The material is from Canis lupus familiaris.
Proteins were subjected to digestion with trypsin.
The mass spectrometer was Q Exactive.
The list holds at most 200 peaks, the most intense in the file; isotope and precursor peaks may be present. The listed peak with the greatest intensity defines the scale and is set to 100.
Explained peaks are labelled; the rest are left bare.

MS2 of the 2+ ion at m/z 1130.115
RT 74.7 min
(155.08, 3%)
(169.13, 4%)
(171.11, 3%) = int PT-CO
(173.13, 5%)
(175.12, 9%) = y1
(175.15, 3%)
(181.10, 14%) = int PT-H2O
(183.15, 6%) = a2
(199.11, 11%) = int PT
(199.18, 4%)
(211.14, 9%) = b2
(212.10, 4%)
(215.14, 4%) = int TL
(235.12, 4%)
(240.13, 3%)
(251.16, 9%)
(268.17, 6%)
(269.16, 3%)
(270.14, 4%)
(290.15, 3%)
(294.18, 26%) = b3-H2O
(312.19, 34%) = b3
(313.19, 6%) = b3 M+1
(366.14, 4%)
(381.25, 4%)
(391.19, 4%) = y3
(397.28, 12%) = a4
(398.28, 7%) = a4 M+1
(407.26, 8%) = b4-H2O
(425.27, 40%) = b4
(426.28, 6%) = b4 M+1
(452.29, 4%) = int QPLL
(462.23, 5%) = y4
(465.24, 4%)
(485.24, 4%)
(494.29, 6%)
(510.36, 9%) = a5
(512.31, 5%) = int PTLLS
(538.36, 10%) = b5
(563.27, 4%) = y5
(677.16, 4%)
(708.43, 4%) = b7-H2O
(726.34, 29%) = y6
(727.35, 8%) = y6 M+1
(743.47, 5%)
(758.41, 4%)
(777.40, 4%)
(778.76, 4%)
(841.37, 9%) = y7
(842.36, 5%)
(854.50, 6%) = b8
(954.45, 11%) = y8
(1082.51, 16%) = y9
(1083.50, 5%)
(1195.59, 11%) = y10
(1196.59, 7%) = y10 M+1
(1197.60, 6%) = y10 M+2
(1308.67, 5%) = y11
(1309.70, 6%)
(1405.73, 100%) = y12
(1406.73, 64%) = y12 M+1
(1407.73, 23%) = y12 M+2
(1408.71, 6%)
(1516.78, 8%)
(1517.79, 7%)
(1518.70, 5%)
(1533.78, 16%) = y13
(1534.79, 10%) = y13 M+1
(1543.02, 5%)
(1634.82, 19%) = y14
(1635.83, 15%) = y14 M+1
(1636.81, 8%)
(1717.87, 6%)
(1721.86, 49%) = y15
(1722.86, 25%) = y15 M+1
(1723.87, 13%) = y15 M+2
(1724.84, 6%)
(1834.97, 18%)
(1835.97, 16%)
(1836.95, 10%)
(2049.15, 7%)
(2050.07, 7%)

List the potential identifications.
IPTLLSTQPLLQLDYTATDR (secure)

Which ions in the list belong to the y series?
y1, y3, y4, y5, y6, y7, y8, y9, y10, y11, y12, y13, y14 and y15.

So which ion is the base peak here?
Peak m/z 1405.73 -> y12: the last 12 residues (PLLQLDYTATDR), charge 1+.

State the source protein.
Fatty acid synthase (A0A8C0RN63), residues 1462 to 1481 (shared; other genes: 3).